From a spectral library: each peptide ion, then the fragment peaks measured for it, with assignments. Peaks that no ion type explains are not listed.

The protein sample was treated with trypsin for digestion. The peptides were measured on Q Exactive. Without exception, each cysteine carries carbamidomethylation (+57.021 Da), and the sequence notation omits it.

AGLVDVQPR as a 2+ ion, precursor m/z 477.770
    70.066; I=30 (Imm-P)
    72.081; I=32 (Imm-V)
    84.045; I=7 (Imm-Q-NH3)
    86.097; I=100 (Imm-L/I)
    101.071; I=7 (a2)
    129.066; I=14 (b2)
    175.119; I=5 (y1)
    185.165; I=13 (LV-CO internal)
    213.160; I=4 (LV internal)
    214.155; I=8 (a3)
    242.149; I=16 (b3)
    272.171; I=5 (y2)
    499.300; I=6 (y4)
    614.326; I=21 (y5)
    713.401; I=13 (y6)
Estimated probability: 0.99

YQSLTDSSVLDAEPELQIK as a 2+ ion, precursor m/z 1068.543
    201.124; I=8 (SL internal)
    275.102; I=14 (b2-NH3)
    292.129; I=40 (b2)
    361.151; I=20 (b3-H2O)
    379.160; I=32 (b3)
    474.234; I=34 (b4-H2O)
    501.338; I=18 (y4)
    727.434; I=100 (y6)
    856.479; I=13 (y7)
    927.518; I=17 (y8)
    1042.536; I=49 (y9)
    1155.627; I=69 (y10)
    1254.696; I=19 (y11)
    1428.753; I=35 (y13)
    1644.841; I=41 (y15)
Estimated probability: 0.99

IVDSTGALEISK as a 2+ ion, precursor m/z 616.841
    185.165; I=100 (a2)
    213.160; I=34 (b2)
    234.145; I=7 (y2)
    328.188; I=5 (b3)
    347.230; I=12 (y3)
    371.195; I=4 (GALE internal)
    476.275; I=6 (y4)
    589.354; I=6 (y5)
    660.399; I=5 (y6)
    717.416; I=18 (y7)
    818.462; I=7 (y8)
    905.496; I=20 (y9)
    1002.517; I=39 (y10-H2O)
    1020.525; I=69 (y10)
Estimated probability: 0.99